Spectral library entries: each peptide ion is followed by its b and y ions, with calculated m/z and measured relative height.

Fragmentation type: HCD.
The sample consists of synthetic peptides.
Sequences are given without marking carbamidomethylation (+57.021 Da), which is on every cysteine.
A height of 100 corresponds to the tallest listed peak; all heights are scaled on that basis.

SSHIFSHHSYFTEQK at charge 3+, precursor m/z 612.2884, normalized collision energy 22
147.113 / 13 y1;
175.071 / 4 b2;
275.171 / 35 y2;
312.130 / 33 b3;
425.214 / 22 b4;
467.220 / 51 b8^2+;
510.736 / 28 b9^2+;
520.246 / 55 y8^2+;
588.775 / 16 y9^2+;
592.268 / 8 b10^2+;
632.291 / 18 y10^2+;
665.802 / 14 b11^2+;
705.826 / 100 y11^2+;
716.326 / 6 b12^2+;
762.367 / 84 y12^2+;
780.847 / 84 b13^2+;
796.374 / 20 b7;
815.393 / 18 y6;
830.897 / 26 y13^2+;
844.876 / 25 b14^2+;
902.425 / 44 y7

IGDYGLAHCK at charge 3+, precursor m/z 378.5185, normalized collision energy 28
147.113 / 5 y1;
171.113 / 10 b2;
222.605 / 2 y3^2+;
258.123 / 4 y4^2+;
286.140 / 4 b3;
307.143 / 43 y2;
314.665 / 5 y5^2+;
343.176 / 14 y6^2+;
424.708 / 75 y7^2+;
444.202 / 36 y3;
449.203 / 1 b4;
482.221 / 17 y8^2+;
506.225 / 8 b5;
510.732 / 72 y9^2+;
515.240 / 62 y4;
628.324 / 26 y5;
685.345 / 100 y6;
848.408 / 23 y7

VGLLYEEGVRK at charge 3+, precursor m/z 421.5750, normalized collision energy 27
147.113 / 2 y1;
157.097 / 10 b2;
230.156 / 2 y4^2+;
270.181 / 6 b3;
294.677 / 1 y5^2+;
303.214 / 3 y2;
359.198 / 3 y6^2+;
383.265 / 1 b4;
402.282 / 1 y3;
440.730 / 39 y7^2+;
459.304 / 17 y4;
497.272 / 48 y8^2+;
546.329 / 1 b5;
553.814 / 21 y9^2+;
558.806 / 1 b10^2+;
582.325 / 100 y10^2+;
588.346 / 25 y5;
675.371 / 1 b6;
717.389 / 33 y6;
861.435 / 1 b8;
880.452 / 39 y7;
960.504 / 1 b9;
993.536 / 10 y8

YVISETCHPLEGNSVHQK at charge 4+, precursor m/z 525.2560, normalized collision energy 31
138.082 / 1 y3^3+;
147.113 / 4 y1;
206.619 / 1 y3^2+;
263.139 / 53 b2;
275.171 / 12 y2;
299.669 / 1 y5^2+;
356.690 / 1 y6^2+;
376.223 / 2 b3;
385.201 / 2 y7^2+;
412.230 / 23 y3;
415.883 / 1 y11^3+;
502.909 / 2 y13^3+;
511.299 / 5 y4;
545.923 / 1 y14^3+;
554.791 / 14 y10^2+;
574.934 / 6 y15^3+;
598.331 / 6 y5;
612.628 / 3 y16^3+;
623.320 / 13 y11^2+;
703.336 / 9 y12^2+;
712.374 / 2 y6;
753.860 / 34 y13^2+;
769.395 / 13 y7;
818.381 / 26 y14^2+;
843.893 / 1 b15^2+;
853.376 / 18 b7;
861.897 / 100 y15^2+;
898.438 / 9 y8;
918.439 / 2 y16^2+;
1011.522 / 3 y9;
1108.575 / 30 y10;
1245.633 / 2 y11

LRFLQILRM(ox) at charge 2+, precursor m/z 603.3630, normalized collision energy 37
166.053 / 20 y1;
270.192 / 19 b2;
329.705 / 8 b5^2+;
386.247 / 5 b6^2+;
417.261 / 3 b3;
435.238 / 4 y3;
520.840 / 33 b8^2+;
530.345 / 100 b4;
658.404 / 51 b5;
676.381 / 10 y5;
771.488 / 57 b6;
884.572 / 29 b7;
936.534 / 12 y7;
1040.673 / 3 b8

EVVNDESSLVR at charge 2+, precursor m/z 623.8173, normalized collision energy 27
175.119 / 13 y1;
229.118 / 47 b2;
274.187 / 7 y2;
328.187 / 7 b3;
387.271 / 4 y3;
460.228 / 4 y8^2+;
474.303 / 13 y4;
509.762 / 14 y9^2+;
561.336 / 31 y5;
690.378 / 26 y6;
805.405 / 47 y7;
919.448 / 100 y8;
1018.516 / 67 y9

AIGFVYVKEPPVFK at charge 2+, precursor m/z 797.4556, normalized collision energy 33
147.113 / 13 y1;
185.128 / 20 b2;
242.150 / 30 b3;
294.181 / 29 y2;
389.218 / 14 b4;
393.250 / 2 y3;
422.750 / 3 y7^2+;
472.284 / 2 y8^2+;
488.287 / 6 b5;
490.302 / 10 y4;
504.282 / 1 b9^2+;
552.808 / 1 b10^2+;
553.816 / 6 y9^2+;
587.355 / 100 y5;
601.334 / 2 b11^2+;
603.350 / 6 y10^2+;
651.350 / 4 b6;
676.884 / 2 y11^2+;
705.395 / 8 y12^2+;
716.398 / 11 y6;
750.419 / 2 b7;
761.937 / 2 y13^2+;
844.493 / 16 y7;
878.513 / 1 b8;
943.561 / 13 y8;
1007.556 / 8 b9;
1104.609 / 1 b10;
1106.625 / 21 y9;
1205.693 / 9 y10;
1300.730 / 2 b12;
1352.761 / 1 y11;
1409.783 / 5 y12

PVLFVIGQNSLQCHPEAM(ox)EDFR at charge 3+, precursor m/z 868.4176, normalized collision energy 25
175.119 / 3 y1;
197.128 / 71 b2;
310.213 / 67 b3;
322.187 / 48 y2;
437.214 / 2 y3;
457.281 / 58 b4;
505.716 / 2 y8^2+;
556.349 / 67 b5;
566.257 / 1 y4;
574.245 / 3 y9^2+;
654.261 / 4 y10^2+;
669.433 / 30 b6;
713.292 / 1 y5;
718.290 / 3 y11^2+;
726.455 / 6 b7;
774.832 / 2 y12^2+;
784.329 / 3 y6;
797.414 / 2 b14^2+;
818.348 / 8 y13^2+;
854.513 / 4 b8;
875.370 / 15 y14^2+;
913.372 / 1 y7;
939.399 / 13 y15^2+;
967.910 / 100 y16^2+;
1010.425 / 20 y8;
1024.452 / 81 y17^2+;
1073.986 / 36 y18^2+;
1141.533 / 5 b20^2+;
1147.520 / 37 y19^2+;
1204.062 / 25 y20^2+;
1253.596 / 2 y21^2+;
1296.731 / 1 b12;
1307.514 / 3 y10;
1435.573 / 1 y11

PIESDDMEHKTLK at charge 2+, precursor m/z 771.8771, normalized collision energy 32
147.113 / 23 y1;
211.144 / 100 b2;
260.197 / 14 y2;
340.187 / 48 b3;
361.245 / 31 y3;
427.219 / 8 b4;
489.340 / 20 y4;
542.246 / 13 b5;
558.771 / 3 y9^2+;
591.758 / 6 b10^2+;
602.287 / 10 y10^2+;
626.398 / 26 y5;
642.282 / 16 b11^2+;
657.273 / 18 b6;
666.809 / 41 y11^2+;
698.824 / 18 b12^2+;
723.351 / 31 y12^2+;
755.441 / 13 y6;
886.482 / 21 y7;
917.356 / 7 b8;
1001.508 / 23 y8;
1054.415 / 11 b9;
1116.535 / 14 y9;
1182.510 / 14 b10;
1203.567 / 58 y10;
1283.557 / 3 b11;
1332.610 / 93 y11;
1445.694 / 20 y12

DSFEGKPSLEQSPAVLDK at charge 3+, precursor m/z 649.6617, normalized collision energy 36
147.113 / 44 y1;
203.066 / 42 b2;
262.140 / 60 y2;
321.695 / 15 y6^2+;
350.135 / 19 b3;
375.224 / 77 y3;
474.292 / 28 y4;
545.329 / 25 y5;
642.382 / 100 y6;
664.294 / 11 b6;
729.414 / 61 y7;
857.473 / 18 y8;
1186.631 / 12 y11;
1283.684 / 45 y12

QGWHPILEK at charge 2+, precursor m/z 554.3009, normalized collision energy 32
147.113 / 40 y1;
186.087 / 8 b2;
276.155 / 25 y2;
300.192 / 1 y5^2+;
360.185 / 1 b6^2+;
368.721 / 13 y6^2+;
372.167 / 10 b3;
389.239 / 35 y3;
461.761 / 4 y7^2+;
490.272 / 5 y8^2+;
502.324 / 10 y4;
509.226 / 7 b4;
599.376 / 100 y5;
606.278 / 1 b5;
719.362 / 2 b6;
736.435 / 15 y6;
832.446 / 4 b7;
922.515 / 6 y7;
961.489 / 6 b8;
979.536 / 5 y8

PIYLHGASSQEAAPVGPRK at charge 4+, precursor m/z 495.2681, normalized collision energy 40
147.113 / 14 y1;
153.101 / 2 y4^3+;
186.124 / 6 y5^3+;
211.144 / 23 b2;
229.148 / 2 y4^2+;
278.682 / 2 y5^2+;
312.679 / 4 b5^2+;
327.208 / 36 y6^2+;
341.190 / 7 b6^2+;
362.727 / 6 y7^2+;
374.207 / 11 b3;
376.708 / 7 b7^2+;
400.267 / 7 y3;
420.224 / 11 b8^2+;
457.288 / 63 y4;
463.740 / 12 b9^2+;
487.292 / 3 b4;
527.769 / 19 b10^2+;
556.357 / 38 y5;
592.291 / 20 b11^2+;
624.350 / 7 b5;
627.809 / 3 b12^2+;
653.409 / 100 y6;
681.372 / 4 b6;
724.446 / 15 y7;
752.409 / 9 b7;
795.484 / 7 y8;
839.441 / 7 b8;
924.526 / 3 y9;
926.473 / 6 b9;
1054.532 / 8 b10;
1183.574 / 3 b11

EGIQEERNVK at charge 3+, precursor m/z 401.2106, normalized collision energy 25
147.113 / 14 y1;
187.071 / 3 b2;
323.188 / 20 y5^2+;
387.709 / 88 y6^2+;
451.738 / 100 y7^2+;
508.280 / 20 y8^2+;
536.791 / 19 y9^2+

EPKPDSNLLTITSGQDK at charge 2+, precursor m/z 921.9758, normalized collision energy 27
147.113 / 9 y1;
227.103 / 4 b2;
262.140 / 14 y2;
355.198 / 15 b3;
390.198 / 3 y3;
447.220 / 16 y4;
452.250 / 1 b4;
534.252 / 28 y5;
567.277 / 3 b5;
635.299 / 58 y6;
655.354 / 1 b12^2+;
744.881 / 21 y14^2+;
748.384 / 21 y7;
808.928 / 94 y15^2+;
848.923 / 4 b16^2+;
849.431 / 48 y8;
857.455 / 76 y16^2+;
881.436 / 3 b8;
962.515 / 32 y9;
994.520 / 4 b9;
1075.599 / 12 y10;
1095.568 / 3 b10;
1189.642 / 10 y11;
1208.652 / 5 b11;
1276.674 / 22 y12;
1309.700 / 1 b12;
1391.701 / 7 y13;
1453.753 / 1 b14;
1488.754 / 100 y14;
1616.849 / 4 y15;
1696.839 / 1 b16